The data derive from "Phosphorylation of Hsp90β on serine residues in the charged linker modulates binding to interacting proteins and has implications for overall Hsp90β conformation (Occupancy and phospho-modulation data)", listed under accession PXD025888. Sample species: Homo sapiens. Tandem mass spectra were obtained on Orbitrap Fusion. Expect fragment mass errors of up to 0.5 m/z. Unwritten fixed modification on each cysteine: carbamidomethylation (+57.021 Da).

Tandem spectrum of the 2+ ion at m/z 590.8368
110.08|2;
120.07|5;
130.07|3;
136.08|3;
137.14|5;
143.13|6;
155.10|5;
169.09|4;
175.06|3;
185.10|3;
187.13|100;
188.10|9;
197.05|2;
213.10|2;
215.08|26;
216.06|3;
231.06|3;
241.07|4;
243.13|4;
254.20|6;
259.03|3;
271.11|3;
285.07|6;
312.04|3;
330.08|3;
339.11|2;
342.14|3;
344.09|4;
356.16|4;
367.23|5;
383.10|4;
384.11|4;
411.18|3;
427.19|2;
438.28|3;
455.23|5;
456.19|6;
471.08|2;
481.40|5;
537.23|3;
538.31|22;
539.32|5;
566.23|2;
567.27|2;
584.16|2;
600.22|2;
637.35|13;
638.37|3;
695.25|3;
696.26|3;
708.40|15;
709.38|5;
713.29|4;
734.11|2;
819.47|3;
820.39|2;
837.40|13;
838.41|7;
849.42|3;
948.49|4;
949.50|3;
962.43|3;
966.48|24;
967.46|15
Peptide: TLEEAVGNIVK(+8) (0.99)
Molecular formula: C45[13C]6H89N11[15N]2O18
Precursor error: -0.0 ppm
Matched intensity: 68%
Protein: Coatomer subunit gamma-1 (COPG1, Q9Y678)
Location: 796-806
Measured neutral mass: 1179.659 Da
Stretches of unproven order: T1-L2
Assignments:
137.14,y1-H2O
155.10,y1
187.13,a2
197.05,b2-H2O
215.08,b2
254.20,y2
344.09,b3
367.23,y3
455.23,b4-H2O
481.40,y4
538.31,y5
539.32,y5 13C
637.35,y6
638.37,y6 13C
708.40,y7
709.38,y7 13C
819.47,y8-H2O
837.40,y8
838.41,y8 13C
948.49,y9-H2O
966.48,y9
967.46,y9 13C